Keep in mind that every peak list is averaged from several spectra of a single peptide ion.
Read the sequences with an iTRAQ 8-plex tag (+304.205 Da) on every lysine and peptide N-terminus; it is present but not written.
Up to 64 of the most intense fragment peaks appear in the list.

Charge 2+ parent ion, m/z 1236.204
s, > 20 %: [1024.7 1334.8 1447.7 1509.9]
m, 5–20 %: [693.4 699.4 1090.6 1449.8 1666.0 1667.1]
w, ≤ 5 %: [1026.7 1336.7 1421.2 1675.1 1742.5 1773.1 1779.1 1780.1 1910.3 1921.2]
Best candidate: WAMLGVAGMLLPEVFTK (99%)
PTMs: only the fixed ones
Theoretical neutral mass: 2470.3942 Da
Cleavages seen: 8 of 16
Source protein: Chlorophyll a-b binding protein 4, chloroplastic (LHCA4, P27521)
Protein positions: 102-118
Stretches of unproven order: W1-A2, G5-V6, A7-G8, M9-L10, P12-V14, F15-K17
Peaks accounted for:
| m/z | ion |
|---|---|
| 693.4 | b3 |
| 699.4 | y3 |
| 1024.7 | y6 |
| 1090.6 | b8 |
| 1334.8 | b10 |
| 1447.7 | b11 |
| 1509.9 | y11 |
| 1666.0 | y13 |
| 1667.1 | y13 M+1 |
| 1773.1 | b14 |
| 1779.1 | y14 |
| 1780.1 | y14 M+1 |
| 1910.3 | y15 |

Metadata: In terms of species, the sample is from Arabidopsis thaliana. Fragmented using CID. MS2 resolution: low (0.5 m/z tolerance).